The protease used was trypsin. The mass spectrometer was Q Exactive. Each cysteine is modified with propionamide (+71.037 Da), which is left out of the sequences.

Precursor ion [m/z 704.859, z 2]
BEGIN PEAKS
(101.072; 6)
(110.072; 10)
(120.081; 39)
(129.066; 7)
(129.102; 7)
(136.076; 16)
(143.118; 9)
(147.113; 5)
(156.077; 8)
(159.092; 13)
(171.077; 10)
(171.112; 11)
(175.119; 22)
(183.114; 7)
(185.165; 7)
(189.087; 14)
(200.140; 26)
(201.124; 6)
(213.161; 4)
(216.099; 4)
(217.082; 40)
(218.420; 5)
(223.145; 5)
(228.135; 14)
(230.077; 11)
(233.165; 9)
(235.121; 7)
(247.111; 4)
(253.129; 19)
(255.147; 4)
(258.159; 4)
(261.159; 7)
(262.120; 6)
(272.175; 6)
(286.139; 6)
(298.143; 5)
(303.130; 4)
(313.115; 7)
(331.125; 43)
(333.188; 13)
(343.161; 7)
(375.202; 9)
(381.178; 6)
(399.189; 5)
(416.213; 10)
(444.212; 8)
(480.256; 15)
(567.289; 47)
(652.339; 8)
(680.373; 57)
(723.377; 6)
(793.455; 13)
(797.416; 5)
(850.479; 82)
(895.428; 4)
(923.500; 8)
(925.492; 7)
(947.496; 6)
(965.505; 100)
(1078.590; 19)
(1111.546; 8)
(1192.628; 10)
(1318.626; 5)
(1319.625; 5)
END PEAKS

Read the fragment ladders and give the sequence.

For precursor m/z 704.859 and charge 2+: neutral mass 1407.703 Da.

y ions, from the C-terminus, starting at water plus a proton (19.018):
y1 175.119: +156.101 = R
y3 333.188: +158.069 = a gap consistent with A + S, or G + T
y4 480.256: +147.068 = F
y5 567.289: +87.033 = S
y6 680.373: +113.084 = L/I
y7 793.455: +113.082 = L/I
y8 850.479: +57.024 = G
y9 965.505: +115.026 = D
y10 1078.590: +113.085 = L/I
y11 1192.628: +114.038 = N
Gap between the last y ion and the whole peptide (MH+): 216.08 = a gap consistent with D + T, or E + S

The b-ion series, read from the N-terminus, with a start of 1.007 (one proton):
b2 217.082: +216.075 = a gap consistent with D + T, or E + S
b3 331.125: +114.043 = N
b4 444.212: +113.087 = L/I

Reading, N- to C-terminus: [216.075]NLDGLLSF[158.069]R (unresolved stretches are given as masses). Leu and Ile weigh the same, so both are written L.

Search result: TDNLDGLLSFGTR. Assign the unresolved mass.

The gap of 216.075 is TD, calculated 216.075.
The gap of 158.069 is GT, calculated 158.069.
Peptide mass: 1407.699 Da (calculated).

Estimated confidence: almost certain, 99%
Explained peaks: y(1) at 175.119, y(3) at 333.188, y(4) at 480.256, y(5) at 567.289, y(6) at 680.373, y(7) at 793.455, y(8) at 850.479, y(9) at 965.505, y(10) at 1078.590, y(11) at 1192.628, b(2) at 217.082, b(3) at 331.125, b(4) at 444.212, y(2)-H2O at 258.159, y(9)-H2O at 947.496, b(3)-H2O at 313.115, a(2) at 189.087, a(3) at 303.130, a(4) at 416.213, internal-GL-CO at 143.118, internal-GL at 171.112, internal-LS-H2O at 183.114, internal-NL-CO at 200.140, internal-LS at 201.124, internal-NL at 228.135, internal-DN at 230.077, internal-LDG at 286.139, internal-DNL at 343.161, F immonium at 120.081